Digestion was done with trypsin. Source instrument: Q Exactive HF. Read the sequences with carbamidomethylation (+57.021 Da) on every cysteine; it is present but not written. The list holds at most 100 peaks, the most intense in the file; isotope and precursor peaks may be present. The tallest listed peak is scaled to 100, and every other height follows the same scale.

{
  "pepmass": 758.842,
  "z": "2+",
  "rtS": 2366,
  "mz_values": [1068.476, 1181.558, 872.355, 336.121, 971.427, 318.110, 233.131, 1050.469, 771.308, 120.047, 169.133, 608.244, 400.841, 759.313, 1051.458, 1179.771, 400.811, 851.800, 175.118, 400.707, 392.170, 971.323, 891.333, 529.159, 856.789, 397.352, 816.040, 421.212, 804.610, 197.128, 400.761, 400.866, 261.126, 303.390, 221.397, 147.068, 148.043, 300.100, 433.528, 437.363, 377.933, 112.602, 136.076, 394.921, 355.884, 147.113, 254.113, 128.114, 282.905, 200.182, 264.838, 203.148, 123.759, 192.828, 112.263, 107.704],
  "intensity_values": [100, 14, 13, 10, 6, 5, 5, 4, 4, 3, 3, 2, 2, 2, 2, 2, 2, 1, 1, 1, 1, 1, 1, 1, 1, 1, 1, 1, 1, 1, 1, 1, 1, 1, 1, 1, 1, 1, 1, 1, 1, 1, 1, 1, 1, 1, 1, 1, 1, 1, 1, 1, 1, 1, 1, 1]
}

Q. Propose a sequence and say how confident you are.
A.
1. STM(ox)LPVTYSEGCR	almost certain, 99%

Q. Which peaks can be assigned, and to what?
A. 136.076 immonium Y, 169.133 int. PV-CO, 175.118 y1, 197.128 int. PV, 233.131 int. M(ox)L-CO, 261.126 int. M(ox)L, 318.110 b3-H2O, 336.121 b3, 392.170 y3, 608.244 y5, 771.308 y6, 872.355 y7, 971.427 y8, 1050.469 y9-H2O, 1051.458 y9-NH3, 1068.476 y9, 1181.558 y10

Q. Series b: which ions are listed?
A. b3.

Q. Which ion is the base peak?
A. The ion y9 accounts for m/z 1068.476: the last 9 residues (PVTYSEGCR), charge 1+.